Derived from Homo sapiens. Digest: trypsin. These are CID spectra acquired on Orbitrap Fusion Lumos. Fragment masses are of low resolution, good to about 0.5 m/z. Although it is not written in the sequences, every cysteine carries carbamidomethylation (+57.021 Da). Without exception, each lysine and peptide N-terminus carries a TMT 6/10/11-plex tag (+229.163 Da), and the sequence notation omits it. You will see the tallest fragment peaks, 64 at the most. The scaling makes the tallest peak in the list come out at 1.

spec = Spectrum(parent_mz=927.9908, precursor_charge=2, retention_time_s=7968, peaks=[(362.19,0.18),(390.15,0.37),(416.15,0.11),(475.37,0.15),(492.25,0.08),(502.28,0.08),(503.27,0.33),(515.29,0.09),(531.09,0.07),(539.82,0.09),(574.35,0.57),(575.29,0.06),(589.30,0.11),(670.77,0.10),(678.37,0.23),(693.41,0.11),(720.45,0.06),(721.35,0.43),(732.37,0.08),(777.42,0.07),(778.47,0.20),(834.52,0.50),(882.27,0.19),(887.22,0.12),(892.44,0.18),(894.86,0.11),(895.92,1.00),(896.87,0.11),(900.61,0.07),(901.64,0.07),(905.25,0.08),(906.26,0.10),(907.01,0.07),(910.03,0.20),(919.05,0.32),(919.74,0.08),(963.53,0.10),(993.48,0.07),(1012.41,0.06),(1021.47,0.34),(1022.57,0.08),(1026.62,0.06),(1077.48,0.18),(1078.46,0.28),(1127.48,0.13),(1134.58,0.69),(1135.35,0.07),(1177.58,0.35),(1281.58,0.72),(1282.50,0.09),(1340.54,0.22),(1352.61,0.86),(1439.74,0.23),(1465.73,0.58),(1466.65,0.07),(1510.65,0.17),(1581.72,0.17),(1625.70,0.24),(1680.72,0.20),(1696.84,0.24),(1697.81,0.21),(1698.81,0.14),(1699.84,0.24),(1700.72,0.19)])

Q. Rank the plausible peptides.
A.
1. CIAFGNEGVYVAAVR - firm

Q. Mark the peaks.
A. a1 (362.19); b1 (390.15); y4 (416.15); a2 (475.37); b2 (503.27); y5 (515.29); b3 (574.35); b3 13C (575.29); y6 (678.37); a4 (693.41); b4 (721.35); y7 (777.42); b5 (778.47); y8 (834.52); b6 (892.44); parent-H2O++ (919.05); parent-NH3++ (919.74); y9 (963.53); a7 (993.48); b7 (1021.47); b7 13C (1022.57); y10 (1077.48); b8 (1078.46); y11 (1134.58); b9 (1177.58); y12 (1281.58); y12 13C (1282.50); b10 (1340.54); y13 (1352.61); b11 (1439.74); y14 (1465.73); y14 13C (1466.65); b12 (1510.65); b13 (1581.72); b14 (1680.72)

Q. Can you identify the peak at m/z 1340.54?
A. That peak, m/z 1340.54, is b10: the first 10 residues (CIAFGNEGVY), charge 1+.

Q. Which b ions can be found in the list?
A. b1, b2, b3, b4, b5, b6, b7, b8, b9, b10, b11, b12, b13 and b14.

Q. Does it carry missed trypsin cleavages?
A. None were missed.